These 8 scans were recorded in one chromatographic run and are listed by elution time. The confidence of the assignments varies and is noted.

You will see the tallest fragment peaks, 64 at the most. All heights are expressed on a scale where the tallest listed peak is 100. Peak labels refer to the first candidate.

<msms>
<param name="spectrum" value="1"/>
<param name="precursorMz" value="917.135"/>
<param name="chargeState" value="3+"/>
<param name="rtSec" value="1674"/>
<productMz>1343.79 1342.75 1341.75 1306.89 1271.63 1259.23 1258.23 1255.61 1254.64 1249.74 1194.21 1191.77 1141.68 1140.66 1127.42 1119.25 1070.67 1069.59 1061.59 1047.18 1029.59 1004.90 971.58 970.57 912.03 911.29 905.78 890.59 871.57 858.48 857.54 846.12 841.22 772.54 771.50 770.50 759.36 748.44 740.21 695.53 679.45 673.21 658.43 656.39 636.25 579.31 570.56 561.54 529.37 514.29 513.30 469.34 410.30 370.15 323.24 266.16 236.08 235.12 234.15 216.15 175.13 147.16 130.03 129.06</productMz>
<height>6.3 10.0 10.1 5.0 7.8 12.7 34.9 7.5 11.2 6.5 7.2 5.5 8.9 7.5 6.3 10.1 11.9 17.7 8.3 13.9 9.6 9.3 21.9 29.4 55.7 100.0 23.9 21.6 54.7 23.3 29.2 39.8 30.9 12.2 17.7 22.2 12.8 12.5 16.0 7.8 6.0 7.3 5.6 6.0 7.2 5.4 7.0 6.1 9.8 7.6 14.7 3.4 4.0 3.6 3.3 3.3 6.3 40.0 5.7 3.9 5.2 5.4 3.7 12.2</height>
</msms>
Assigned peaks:
y1 +R	175.13
y5	529.37
y8 +PGS	770.50
y9 +S	857.54
y10 +I	970.57
y11 +V	1069.59
y12 +A	1140.66
y14 +SN	1341.75
y15(2+) +H	740.21
y22(2+)	1061.59
y26(2+)	1258.23
y27(2+) +P	1306.89
y27(3+)	871.57
b2 +HP	235.12
b13	1271.63
b13(2+)	636.25
b15(2+) +HS	748.44
b17(2+) +NA	841.22
b18(2+) +V	890.59
y7-NH3	656.39
y13 or b13-NH3	1254.64
precursor-H2O(3+)	911.29
y10 isotope	971.58
y11 isotope	1070.67
y14 isotope	1342.75
Peptide call: HPGAHQGN[Deamidated]LASSLHSNAVISPGSPSLGR
ID confidence: unlikely, 25%
Next best: HPGAHQGNLASSLHSN[Deamidated]AVISPGSPSLGR (unlikely, 10%); HPGAHQ[Deamidated]GNLASSLHSNAVISPGSPSLGR (unlikely, 5%)

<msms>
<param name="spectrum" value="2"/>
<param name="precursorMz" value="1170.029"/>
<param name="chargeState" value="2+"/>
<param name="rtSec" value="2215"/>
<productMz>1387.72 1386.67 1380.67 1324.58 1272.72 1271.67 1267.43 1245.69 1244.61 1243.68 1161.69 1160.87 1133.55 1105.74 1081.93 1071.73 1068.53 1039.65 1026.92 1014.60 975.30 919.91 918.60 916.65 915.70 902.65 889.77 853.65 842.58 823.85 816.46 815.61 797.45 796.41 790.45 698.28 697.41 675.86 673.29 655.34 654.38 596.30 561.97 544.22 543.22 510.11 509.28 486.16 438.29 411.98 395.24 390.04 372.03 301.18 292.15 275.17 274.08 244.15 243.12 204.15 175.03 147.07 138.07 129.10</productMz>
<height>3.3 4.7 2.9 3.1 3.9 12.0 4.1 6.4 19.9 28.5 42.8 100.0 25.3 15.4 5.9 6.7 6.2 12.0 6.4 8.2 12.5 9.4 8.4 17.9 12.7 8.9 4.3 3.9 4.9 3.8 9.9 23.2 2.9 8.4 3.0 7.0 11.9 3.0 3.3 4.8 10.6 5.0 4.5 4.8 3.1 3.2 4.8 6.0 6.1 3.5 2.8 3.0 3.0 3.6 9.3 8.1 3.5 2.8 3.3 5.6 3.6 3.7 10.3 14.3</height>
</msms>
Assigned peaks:
y1 +K	147.07
y2 +K	275.17
y3 +Y	438.29
y4 +A	509.28
y5 +S	596.30
y6 +T	697.41
y7 +V	796.41
y9 +AF	1014.60
y11 +KE	1271.67
y12 +D	1386.67
y17(2+)	975.30
y18(2+) +E	1039.65
b3 +EME	390.04
b11	1324.58
y1-H2O	129.10
b2-H2O	243.12
b3-H2O	372.03
b4-H2O	486.16
b5-H2O	543.22
b5-NH3	544.22
b6-NH3	673.29
precursor-H2O(2+)	1160.87
y6 isotope	698.28
y7 isotope	797.45
y11 isotope	1272.72
y12 isotope	1387.72
Peptide call: EMENGEFDDKEAFVTSAYKK via the M+1 peak
ID confidence: likely, 70%
Next best: none found

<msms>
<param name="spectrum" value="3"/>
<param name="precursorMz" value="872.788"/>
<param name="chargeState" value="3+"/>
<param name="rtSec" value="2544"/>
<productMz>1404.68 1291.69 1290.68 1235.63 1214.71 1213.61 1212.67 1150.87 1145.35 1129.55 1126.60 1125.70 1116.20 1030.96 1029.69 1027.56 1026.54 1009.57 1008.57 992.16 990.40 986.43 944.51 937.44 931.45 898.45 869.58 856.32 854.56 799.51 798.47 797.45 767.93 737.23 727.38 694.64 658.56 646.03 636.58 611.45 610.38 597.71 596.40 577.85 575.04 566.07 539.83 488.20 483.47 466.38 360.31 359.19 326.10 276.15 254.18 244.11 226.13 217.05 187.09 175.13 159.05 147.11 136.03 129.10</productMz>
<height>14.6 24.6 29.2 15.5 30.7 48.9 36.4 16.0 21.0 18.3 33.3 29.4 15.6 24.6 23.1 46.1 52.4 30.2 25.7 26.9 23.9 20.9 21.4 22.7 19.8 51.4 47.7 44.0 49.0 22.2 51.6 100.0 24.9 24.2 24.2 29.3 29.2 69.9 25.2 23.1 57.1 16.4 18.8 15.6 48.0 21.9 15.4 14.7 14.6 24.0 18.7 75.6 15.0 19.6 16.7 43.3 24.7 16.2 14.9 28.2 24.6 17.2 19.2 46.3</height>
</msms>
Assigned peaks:
y1 +R	175.13
y3 +PS	359.19
y7	797.45
y8 +T	898.45
y9 +Q	1026.54
y10 +V	1125.70
y11 +S	1212.67
b2 +SV	187.09
b12(2+)	575.04
b13(2+) +A	610.38
b14 +A	1290.68
b14(2+)	646.03
b23(2+)	1129.55
y2-H2O	244.11
y9-H2O	1008.57
y9-NH3	1009.57
b10-H2O	931.45
a2	159.05
y3 isotope	360.31
y7 isotope	798.47
b14 isotope	1291.69
Peptide call: SVLHPPGSSSQAAAISVQTPQNVPSR via the M+1 peak
ID confidence: likely, 75%
Next best: SVLHPPGSSSQ[Deamidated]AAAISVQTPQNVPSR (unlikely, 10%)

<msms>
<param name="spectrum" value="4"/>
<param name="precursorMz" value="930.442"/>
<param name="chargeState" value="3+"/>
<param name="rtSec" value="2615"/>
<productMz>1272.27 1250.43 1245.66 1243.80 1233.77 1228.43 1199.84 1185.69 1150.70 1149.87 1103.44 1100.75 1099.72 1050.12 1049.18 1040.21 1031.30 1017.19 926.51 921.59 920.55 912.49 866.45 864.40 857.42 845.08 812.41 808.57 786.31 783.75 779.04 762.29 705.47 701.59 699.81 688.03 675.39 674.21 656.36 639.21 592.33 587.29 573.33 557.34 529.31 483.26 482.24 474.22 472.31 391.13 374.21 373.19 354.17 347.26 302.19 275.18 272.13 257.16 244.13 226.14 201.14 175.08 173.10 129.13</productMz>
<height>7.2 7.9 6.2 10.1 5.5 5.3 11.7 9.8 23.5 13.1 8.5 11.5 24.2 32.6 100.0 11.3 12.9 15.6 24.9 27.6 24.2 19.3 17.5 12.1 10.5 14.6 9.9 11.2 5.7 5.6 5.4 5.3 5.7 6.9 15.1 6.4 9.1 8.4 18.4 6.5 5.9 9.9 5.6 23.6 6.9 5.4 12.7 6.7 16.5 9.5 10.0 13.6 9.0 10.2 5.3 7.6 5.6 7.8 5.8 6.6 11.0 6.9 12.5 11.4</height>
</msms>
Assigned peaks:
y1 +R	175.08
y5	675.39
y6 +H	812.41
y9 +YGA	1103.44
y14(2+)	808.57
y18(2+)	1049.18
y18(3+)	699.81
y19(2+) +T	1099.72
y20(2+) +T	1149.87
y21(2+) +V	1199.84
y22(2+) +T	1250.43
b4	391.13
b15(2+)	779.04
y7-NH3	866.45
y18-H2O(2+)	1040.21
b3-H2O	272.13
b4-H2O	373.19
b5-H2O	472.31
b6-H2O	573.33
b7-H2O	674.21
Peptide call: AAFTVTTPQQQPASQEYGAHLEEER via the M+1 peak
ID confidence: likely, 75%
Next best: none found

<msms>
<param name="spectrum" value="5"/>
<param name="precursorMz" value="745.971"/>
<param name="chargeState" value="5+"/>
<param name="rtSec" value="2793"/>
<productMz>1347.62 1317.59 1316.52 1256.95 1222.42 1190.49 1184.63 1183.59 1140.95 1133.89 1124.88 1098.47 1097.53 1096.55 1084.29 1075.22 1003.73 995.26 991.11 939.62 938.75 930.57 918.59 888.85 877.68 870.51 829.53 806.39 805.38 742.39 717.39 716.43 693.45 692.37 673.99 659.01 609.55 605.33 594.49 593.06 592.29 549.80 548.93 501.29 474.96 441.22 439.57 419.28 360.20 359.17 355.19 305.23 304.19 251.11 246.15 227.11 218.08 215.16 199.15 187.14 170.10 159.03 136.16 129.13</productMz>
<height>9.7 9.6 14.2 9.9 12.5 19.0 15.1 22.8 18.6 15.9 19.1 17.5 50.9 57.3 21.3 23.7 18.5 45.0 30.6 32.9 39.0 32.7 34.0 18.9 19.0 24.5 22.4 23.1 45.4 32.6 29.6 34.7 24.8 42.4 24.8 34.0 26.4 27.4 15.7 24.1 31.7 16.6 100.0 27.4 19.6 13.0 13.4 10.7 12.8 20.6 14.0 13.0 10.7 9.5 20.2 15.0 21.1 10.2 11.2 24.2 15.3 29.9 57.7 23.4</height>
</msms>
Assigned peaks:
y2 +ER	304.19
y3 +H	441.22
y6 +TSL	742.39
y7 +Q	870.51
y9 +PE	1096.55
y9(2+)	548.93
y10 +S	1183.59
y10(2+)	592.29
y11(2+) +Y	673.99
b2 +VS	187.14
b15(2+)	877.68
b20(2+)	1133.89
b21(2+) +L	1190.49
b26(3+)	995.26
a2	159.03
imm Y	136.16
y10 isotope	1184.63
Peptide call: VSDTIHPNNYLIRTEPEQGTLYSPEQTSLHER via the M+1 peak
ID confidence: likely, 75%
Next best: VSDTIHPNN[Deamidated]YLIRTEPEQGTLYSPEQTSLHER (unlikely, 5%); VSDTIHPN[Deamidated]NYLIRTEPEQGTLYSPEQTSLHER (unlikely, 5%)

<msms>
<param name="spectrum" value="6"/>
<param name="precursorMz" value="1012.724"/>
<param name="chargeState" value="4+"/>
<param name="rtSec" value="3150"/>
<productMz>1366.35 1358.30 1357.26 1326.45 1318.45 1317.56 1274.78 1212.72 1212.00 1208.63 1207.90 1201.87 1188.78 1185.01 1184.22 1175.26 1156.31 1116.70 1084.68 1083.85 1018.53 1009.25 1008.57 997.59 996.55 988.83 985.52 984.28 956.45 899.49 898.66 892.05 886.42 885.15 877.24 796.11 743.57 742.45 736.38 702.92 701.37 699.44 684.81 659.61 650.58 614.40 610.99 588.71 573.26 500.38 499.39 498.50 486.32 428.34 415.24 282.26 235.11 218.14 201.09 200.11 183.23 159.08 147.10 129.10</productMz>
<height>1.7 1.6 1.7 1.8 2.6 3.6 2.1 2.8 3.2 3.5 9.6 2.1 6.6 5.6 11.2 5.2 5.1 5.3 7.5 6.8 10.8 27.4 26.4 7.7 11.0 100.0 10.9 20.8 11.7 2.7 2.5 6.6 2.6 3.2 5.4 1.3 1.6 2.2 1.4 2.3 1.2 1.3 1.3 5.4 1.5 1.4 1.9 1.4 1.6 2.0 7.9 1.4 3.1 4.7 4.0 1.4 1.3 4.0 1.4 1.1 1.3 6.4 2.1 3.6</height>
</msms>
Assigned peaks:
y1 +K	147.10
y2 +A	218.14
y4 +PI	428.34
y5 +A	499.39
y6 +D	614.40
y9 +GVE	899.49
y10 +P	996.55
y13(2+) +PHS	659.61
y14(2+) +S	702.92
b3 +DLW	415.24
b4 +A	486.32
b6 +SK	701.37
b33(3+)	1184.22
b34(3+) +A	1207.90
y1-H2O	129.10
b27-H3PO4(3+)	956.45
precursor-H2O(4+)	1008.57
imm W	159.08
y10 isotope	997.59
Peptide call: DLWASKS[Phospho]DNEETLGRPAQPPNAGESPHSPGVEDAPIAK
ID confidence: likely, 65%
Next best: DLWASKSDNEET[Phospho]LGRPAQPPNAGESPHSPGVEDAPIAK (unlikely, 15%)

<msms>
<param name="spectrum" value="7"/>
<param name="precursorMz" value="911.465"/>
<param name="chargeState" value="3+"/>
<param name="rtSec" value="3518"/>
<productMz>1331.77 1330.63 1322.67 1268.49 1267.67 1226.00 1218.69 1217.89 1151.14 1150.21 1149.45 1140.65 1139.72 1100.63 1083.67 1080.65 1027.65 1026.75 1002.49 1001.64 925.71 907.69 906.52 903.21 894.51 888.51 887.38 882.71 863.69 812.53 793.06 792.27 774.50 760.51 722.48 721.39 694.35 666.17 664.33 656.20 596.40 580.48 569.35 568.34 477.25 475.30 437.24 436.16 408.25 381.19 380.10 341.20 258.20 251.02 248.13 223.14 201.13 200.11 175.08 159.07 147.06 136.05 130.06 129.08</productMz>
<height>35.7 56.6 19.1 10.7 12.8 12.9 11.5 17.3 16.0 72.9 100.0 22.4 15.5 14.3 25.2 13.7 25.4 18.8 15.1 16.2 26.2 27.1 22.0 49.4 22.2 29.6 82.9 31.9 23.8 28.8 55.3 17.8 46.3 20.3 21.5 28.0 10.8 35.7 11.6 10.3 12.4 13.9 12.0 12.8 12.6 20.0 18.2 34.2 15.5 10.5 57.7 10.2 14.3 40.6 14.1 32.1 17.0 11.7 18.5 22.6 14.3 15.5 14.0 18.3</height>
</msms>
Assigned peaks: none
Peptide call: none found

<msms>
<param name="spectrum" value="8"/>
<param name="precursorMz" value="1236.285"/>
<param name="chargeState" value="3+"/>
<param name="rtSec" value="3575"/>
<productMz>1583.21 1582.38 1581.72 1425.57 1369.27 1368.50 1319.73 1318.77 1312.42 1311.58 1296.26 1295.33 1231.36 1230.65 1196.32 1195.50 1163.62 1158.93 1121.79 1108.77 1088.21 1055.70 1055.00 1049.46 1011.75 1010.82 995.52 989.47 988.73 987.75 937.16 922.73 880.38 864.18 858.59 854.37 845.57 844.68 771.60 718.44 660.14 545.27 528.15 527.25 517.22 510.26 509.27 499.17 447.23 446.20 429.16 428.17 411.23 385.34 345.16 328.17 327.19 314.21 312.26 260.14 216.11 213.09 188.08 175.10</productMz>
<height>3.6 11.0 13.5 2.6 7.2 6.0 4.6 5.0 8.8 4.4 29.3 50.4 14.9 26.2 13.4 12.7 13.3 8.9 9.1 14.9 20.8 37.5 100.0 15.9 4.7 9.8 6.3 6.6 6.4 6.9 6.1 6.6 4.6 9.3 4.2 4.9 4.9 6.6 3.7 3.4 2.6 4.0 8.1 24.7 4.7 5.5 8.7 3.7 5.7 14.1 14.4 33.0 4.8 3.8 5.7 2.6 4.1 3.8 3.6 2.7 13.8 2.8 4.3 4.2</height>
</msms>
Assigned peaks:
y1 +R	175.10
y3 +PL	385.34
y10	995.52
y13 +PLL	1318.77
y13(2+)	660.14
y17(2+)	937.16
y18(2+) +F	1010.82
y22(2+)	1195.50
y26(2+)	1368.50
y27(2+) +N	1425.57
y30(2+) +PSQ	1581.72
y30(3+)	1055.00
b2 +NT	216.11
b3 +E	345.16
b4 +T	446.20
b5 +V	545.27
b3-H2O	327.19
b4-H2O	428.17
b5-H2O	527.25
a2	188.08
y11 or y20(2+)	1108.77
b4 isotope	447.23
b5-H2O isotope	528.15
y13 isotope	1319.73
Peptide call: NTETVPSQNNSGSSSPVFNFRHPLLSPGGPQSPLR via the M+1 peak
ID confidence: possible, 40%
Next best: NTETVPSQ[Deamidated]NNSGSSSPVFNFRHPLLSPGGPQSPLR (unlikely, 30%)

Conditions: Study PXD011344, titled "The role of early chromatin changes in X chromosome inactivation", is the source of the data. Sample source (organism): Mus musculus. Experimental condition: strain: TX1072 female embryonic stem cell line or derived clone; material: embryonic stem cell nuclear extract; extract: anti-FLAG immunoprecipitation, on-bead digest. Proteolysis was carried out with trypsin. Note that the data were acquired on Orbitrap Fusion with HCD fragmentation. MS2 resolution: low (0.5 m/z tolerance).